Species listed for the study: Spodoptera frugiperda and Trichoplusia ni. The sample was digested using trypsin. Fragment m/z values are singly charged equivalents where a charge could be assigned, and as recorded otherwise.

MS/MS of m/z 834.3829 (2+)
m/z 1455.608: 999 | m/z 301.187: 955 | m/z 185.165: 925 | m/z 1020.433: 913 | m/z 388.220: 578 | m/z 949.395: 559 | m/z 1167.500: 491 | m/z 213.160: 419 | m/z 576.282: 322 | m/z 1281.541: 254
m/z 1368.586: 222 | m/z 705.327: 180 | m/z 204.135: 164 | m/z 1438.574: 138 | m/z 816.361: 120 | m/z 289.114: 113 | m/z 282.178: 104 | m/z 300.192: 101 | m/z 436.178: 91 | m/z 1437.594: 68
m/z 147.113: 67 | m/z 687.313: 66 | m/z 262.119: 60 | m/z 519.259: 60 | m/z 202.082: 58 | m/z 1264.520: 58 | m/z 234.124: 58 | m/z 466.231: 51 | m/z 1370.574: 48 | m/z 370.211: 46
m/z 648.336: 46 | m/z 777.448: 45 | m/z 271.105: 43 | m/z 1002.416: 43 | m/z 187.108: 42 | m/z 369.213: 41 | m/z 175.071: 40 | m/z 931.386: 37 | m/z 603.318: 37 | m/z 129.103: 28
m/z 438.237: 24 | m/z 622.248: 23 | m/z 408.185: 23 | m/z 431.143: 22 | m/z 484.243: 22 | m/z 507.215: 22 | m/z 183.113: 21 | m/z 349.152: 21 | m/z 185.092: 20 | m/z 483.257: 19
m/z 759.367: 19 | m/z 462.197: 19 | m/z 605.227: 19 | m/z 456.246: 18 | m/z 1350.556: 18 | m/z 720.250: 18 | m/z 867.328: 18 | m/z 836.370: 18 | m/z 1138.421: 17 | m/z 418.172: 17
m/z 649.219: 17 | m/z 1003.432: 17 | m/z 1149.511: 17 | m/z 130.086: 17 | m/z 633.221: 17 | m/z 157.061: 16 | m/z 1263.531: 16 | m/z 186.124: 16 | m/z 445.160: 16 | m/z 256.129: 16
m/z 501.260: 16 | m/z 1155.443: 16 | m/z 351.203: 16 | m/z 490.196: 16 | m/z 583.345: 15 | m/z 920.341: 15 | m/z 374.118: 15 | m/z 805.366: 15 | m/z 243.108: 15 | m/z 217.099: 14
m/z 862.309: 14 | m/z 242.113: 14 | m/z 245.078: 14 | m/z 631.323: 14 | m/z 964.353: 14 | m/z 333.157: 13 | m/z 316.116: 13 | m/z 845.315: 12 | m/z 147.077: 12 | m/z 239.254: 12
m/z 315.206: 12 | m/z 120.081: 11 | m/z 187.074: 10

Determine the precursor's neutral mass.
Computed: 1666.751 Da. Method: (m/z − 1.00728) × 2.

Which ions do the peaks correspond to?
147.11: y1; 204.14: y2; 301.19: y3; 388.22: y4; 519.26: y5; 576.28: y6; 705.33: y7; 949.40: y9; 1020.43: y10; 1167.50: y11; 1281.54: y12; 1368.59: y13; 1455.61: y14; 213.16: b2; 300.19: b3; 648.34: b6; 1149.51: b11; 129.10: y1-H2O; 130.09: y1-NH3; 186.12: y2-H2O; 187.11: y2-NH3; 370.21: y4-H2O; 687.31: y7-H2O; 816.36: y8-H2O; 931.39: y9-H2O; 1002.42: y10-H2O; 1264.52: y12-NH3; 1437.59: y14-H2O; 1438.57: y14-NH3; 369.21: b4-H2O; 483.26: b5-H2O; 484.24: b5-NH3; 1263.53: b12-NH3; 1350.56: b13-NH3; 185.17: a2; 147.08: int. SS-CO; 157.06: int. SS-H2O; 175.07: int. SS; 185.09: int. SP; 187.07: int. AD; 202.08: int. SN; 234.12: int. NF-CO; 242.11: int. SPG; 245.08: int. DE; 262.12: int. NF; 271.11: int. SSN-H2O; 289.11: int. SSN; 316.12: int. ADE; 333.16: int. NFA; 349.15: int. SNF; 374.12: int. DEE; 431.14: int. DEEG; 445.16: int. ADEE; 120.08: immonium F

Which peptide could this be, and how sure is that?
LVSSNFADEEGMSPGK (prob. 99%)

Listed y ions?
y1, y2, y3, y4, y5, y6, y7, y9, y10, y11, y12, y13 and y14.

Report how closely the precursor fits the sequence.
Compared with the calculated m/z (834.3827), the error amounts to +0.2 ppm.

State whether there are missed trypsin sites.
No site was missed.

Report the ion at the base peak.
mz=1455.608; ion=y14; description=the last 14 residues (SSNFADEEGMSPGK), charge 1+